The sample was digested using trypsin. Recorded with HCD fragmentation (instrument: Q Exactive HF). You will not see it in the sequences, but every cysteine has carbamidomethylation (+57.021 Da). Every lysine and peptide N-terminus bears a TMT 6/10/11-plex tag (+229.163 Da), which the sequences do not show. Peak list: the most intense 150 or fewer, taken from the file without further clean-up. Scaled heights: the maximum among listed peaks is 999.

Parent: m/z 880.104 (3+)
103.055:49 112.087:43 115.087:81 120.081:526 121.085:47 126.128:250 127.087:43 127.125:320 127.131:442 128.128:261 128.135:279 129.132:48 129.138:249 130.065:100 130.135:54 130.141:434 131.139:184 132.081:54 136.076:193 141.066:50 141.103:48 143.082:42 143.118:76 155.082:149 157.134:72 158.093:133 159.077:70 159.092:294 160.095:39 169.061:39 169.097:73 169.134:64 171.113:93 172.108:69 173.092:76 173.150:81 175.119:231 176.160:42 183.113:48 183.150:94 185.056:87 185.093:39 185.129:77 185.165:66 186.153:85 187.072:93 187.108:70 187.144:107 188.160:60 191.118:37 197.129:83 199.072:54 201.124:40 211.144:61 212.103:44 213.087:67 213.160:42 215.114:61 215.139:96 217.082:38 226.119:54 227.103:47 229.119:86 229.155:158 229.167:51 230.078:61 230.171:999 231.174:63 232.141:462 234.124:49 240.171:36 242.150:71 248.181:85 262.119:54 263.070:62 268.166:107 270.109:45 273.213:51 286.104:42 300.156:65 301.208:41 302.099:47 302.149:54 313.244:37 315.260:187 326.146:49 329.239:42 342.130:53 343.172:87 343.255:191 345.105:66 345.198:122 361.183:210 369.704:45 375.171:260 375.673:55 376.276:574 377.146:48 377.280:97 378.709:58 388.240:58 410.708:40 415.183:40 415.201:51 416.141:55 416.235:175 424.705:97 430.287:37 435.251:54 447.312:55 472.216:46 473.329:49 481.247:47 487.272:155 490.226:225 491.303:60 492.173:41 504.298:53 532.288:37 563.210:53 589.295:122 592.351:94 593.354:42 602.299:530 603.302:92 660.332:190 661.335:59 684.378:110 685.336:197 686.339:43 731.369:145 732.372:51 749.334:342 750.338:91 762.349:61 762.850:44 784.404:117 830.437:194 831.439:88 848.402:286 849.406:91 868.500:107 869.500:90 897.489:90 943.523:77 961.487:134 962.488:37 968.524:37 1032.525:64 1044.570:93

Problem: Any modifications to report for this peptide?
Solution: Yes, it bears oxidation on M5.

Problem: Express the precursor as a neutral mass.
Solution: 2637.290 Da. Working: subtract the proton mass 1.00728 from the m/z, then multiply by 3.

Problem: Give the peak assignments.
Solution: 175.12 y1, 232.14 y2, 361.18 y3, 490.23 y4, 589.30 y5, 660.33 y6, 731.37 y7, 830.44 y8, 943.52 y9, 1044.57 y10, 345.20 b1, 416.24 b2, 487.27 b3, 602.30 b4, 749.33 b5, 848.40 b6, 961.49 b7, 1032.53 b8, 158.09 y1-17, 215.11 y2-17, 343.17 y3-18, 472.22 y4-18, 685.34 b5-64, 784.40 b6-64, 897.49 b7-64, 968.52 b8-64, 388.24 a2, 242.15 internal-VAA, 300.16 internal-LAD, 302.10 internal-ADD, 345.11 internal-DDN, 377.15 internal-DNF, 415.18 internal-LADD, 416.14 internal-ADDN, 492.17 internal-DDNF, 112.09 Imm-R-17, 120.08 Imm-F, 230.17 whole tag, 126.13 reporter ion, 127.13 reporter ion, 127.13 reporter ion, 128.13 reporter ion, 128.14 reporter ion, 129.13 reporter ion, 129.14 reporter ion, 130.14 reporter ion, 130.14 reporter ion, 131.14 reporter ion, 121.09 Imm-F M+1, 231.17 whole tag M+1, 603.30 b4 M+1, 661.34 y6 M+1, 686.34 b5-64 M+1, 732.37 y7 M+1, 750.34 b5 M+1, 831.44 y8 M+1, 849.41 b6 M+1, 962.49 b7 M+1

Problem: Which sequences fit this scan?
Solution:
#1 DAADM[Oxidation]VLADDNFATIVAAVEEGR	very high

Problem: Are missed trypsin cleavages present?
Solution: None were missed.

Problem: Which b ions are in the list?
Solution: b1, b2, b3, b4, b5, b6, b7 and b8.